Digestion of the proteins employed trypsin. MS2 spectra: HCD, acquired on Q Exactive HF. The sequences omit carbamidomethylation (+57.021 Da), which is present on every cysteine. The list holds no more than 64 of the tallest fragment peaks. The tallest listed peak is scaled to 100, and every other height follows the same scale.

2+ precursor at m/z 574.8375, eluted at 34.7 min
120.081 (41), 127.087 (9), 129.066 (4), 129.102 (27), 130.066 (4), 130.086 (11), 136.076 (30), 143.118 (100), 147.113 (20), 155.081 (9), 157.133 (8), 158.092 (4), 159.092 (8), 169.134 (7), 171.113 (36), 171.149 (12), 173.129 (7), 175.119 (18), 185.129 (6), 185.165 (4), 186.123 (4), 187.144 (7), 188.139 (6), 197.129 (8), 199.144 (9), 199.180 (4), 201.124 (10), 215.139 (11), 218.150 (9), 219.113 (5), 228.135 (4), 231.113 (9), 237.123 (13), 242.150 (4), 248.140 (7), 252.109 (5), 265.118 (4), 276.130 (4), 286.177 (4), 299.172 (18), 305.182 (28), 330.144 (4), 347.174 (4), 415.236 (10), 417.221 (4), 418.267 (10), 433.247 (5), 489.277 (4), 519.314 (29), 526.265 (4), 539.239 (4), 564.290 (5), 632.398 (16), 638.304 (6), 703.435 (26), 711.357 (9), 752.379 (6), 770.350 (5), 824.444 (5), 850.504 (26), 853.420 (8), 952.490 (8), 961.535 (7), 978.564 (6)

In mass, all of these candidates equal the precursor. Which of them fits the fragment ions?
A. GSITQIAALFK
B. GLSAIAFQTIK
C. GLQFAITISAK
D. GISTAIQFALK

Option C, GLQFAITISAK. b and y ions with a match: 1 for A, 3 for B, 11 for C and 3 for D.

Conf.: almost certain
Labelled peaks: 147.113 y1 +K; 218.150 y2 +A; 305.182 y3 +S; 418.267 y4 +I; 519.314 y5 +T; 632.398 y6 +I; 703.435 y7 +A; 850.504 y8 +F; 978.564 y9 +Q; 171.113 b2 +GL; 299.172 b3 +Q; 129.102 y1-H2O; 130.086 y1-NH3; 201.124 y2-NH3; 961.535 y9-NH3; 143.118 a2; 157.133 internal AI-CO; 185.129 internal AI; 187.144 internal IT-CO; 197.129 internal IT-H2O; 215.139 internal IT; 219.113 internal FA; 242.150 internal LQ; 286.177 internal AIT; 347.174 internal QFA; 433.247 internal FAIT; 120.081 immonium F